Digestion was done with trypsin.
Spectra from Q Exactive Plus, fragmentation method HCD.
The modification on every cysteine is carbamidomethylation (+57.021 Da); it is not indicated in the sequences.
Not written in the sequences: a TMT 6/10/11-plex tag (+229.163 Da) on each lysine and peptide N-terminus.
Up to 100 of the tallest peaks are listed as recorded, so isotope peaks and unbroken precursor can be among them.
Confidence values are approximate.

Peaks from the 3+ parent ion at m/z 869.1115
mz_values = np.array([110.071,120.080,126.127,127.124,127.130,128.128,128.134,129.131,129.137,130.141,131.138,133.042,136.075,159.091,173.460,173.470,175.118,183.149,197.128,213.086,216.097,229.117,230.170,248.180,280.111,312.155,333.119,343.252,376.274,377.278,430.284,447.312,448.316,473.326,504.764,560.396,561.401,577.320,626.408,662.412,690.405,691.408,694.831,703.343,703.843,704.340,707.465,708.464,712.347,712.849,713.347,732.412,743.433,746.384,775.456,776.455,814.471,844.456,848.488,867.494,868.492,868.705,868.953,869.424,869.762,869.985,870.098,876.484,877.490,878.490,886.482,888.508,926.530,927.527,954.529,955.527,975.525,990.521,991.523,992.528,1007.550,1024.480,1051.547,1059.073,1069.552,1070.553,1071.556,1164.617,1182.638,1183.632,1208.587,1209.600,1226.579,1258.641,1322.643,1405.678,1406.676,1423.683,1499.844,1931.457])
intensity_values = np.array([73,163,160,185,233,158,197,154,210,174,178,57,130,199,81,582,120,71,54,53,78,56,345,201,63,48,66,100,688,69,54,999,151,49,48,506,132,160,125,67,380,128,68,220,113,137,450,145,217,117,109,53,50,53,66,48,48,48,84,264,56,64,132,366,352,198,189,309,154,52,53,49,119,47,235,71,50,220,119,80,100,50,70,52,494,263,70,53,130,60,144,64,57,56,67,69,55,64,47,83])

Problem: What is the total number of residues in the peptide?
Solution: Residue count: 17.

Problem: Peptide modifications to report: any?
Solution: Yes, the following: oxidation on M3 and dioxidation on W7.

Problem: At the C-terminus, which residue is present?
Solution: Lysine, written K.

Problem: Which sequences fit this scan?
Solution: ISM[Oxidation]LWNW[Dioxidation]NTIDSCFIAK
Confidence: probable

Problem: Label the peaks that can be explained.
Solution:
376.27 → y1
447.31 → y2
560.40 → y3
707.47 → y4
867.49 → y5
954.53 → y6
1069.55 → y7
1182.64 → y8
343.25 → b1
430.28 → b2
577.32 → b3
690.41 → b4
876.48 → b5
990.52 → b6
1208.59 → b7
1322.64 → b8
1423.68 → b9
1051.55 → y7-18
1164.62 → y8-18
626.41 → b4-64
926.53 → b6-64
1258.64 → b8-64
1405.68 → b9-18
662.41 → a4
848.49 → a5
216.10 → internal NT
229.12 → internal ID
333.12 → internal NW[Dioxidation]
120.08 → imm(F)
133.04 → imm(C(cam))
159.09 → imm(W)
230.17 → cleaved tag
126.13 → reporter ion
127.12 → reporter ion
127.13 → reporter ion
128.13 → reporter ion
128.13 → reporter ion
129.13 → reporter ion
129.14 → reporter ion
130.14 → reporter ion
131.14 → reporter ion
377.28 → y1+i
448.32 → y2+i
561.40 → y3+i
691.41 → b4+i
708.46 → y4+i
868.49 → y5+i
877.49 → b5+i
878.49 → b5+2i
927.53 → b6-64+i
955.53 → y6+i
991.52 → b6+i
992.53 → b6+2i
1070.55 → y7+i
1071.56 → y7+2i
1183.63 → y8+i
1209.60 → b7+i
1406.68 → b9-18+i

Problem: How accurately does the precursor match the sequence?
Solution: The calculated m/z is 869.1113, so the error is +0.2 ppm.

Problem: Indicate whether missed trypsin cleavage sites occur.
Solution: No missed sites.

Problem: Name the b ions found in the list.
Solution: b1, b2, b3, b4, b5, b6, b7, b8 and b9.